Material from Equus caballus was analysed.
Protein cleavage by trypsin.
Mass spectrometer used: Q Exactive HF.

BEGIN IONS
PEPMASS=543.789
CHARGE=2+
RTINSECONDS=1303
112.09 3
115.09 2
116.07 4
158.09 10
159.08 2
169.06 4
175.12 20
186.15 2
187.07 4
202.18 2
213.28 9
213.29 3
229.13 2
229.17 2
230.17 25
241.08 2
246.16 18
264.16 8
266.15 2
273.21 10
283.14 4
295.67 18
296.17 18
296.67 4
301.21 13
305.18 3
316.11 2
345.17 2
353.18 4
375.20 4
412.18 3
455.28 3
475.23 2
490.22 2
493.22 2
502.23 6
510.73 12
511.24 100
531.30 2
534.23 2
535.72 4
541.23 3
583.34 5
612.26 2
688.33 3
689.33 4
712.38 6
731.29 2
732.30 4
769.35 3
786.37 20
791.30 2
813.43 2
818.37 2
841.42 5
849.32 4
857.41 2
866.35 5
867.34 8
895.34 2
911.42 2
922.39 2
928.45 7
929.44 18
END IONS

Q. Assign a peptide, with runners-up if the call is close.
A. [TMT6plex]-APGQEEAR, 0.99

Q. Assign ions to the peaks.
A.
mz,ion
175.12,y_1
246.16,y_2
375.20,y_3
689.33,y_6
786.37,y_7
301.21,b_1
455.28,b_3
583.34,b_4
712.38,b_5
841.42,b_6
158.09,y_1-NH3
229.13,y_2-NH3
769.35,y_7-NH3
273.21,a_1
813.43,a_6
283.14,int(PGQ)
412.18,int(PGQE)
541.23,int(PGQEE)
612.26,int(PGQEEA)
112.09,imm(R-NH3)
230.17,whole tag

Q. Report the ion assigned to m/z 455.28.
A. The ion observed at m/z 455.28 is b_3. It represents the first 3 residues (APG), charge 1+.

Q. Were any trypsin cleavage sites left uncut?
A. Zero.

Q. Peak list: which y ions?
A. y1, y2, y3, y6 and y7.

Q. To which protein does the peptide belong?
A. Immunoglobulin-like and fibronectin type III domain-containing protein 1 (A0A3Q2HDI2), residues 1611 to 1618; it is shared, with other genes numbering 1.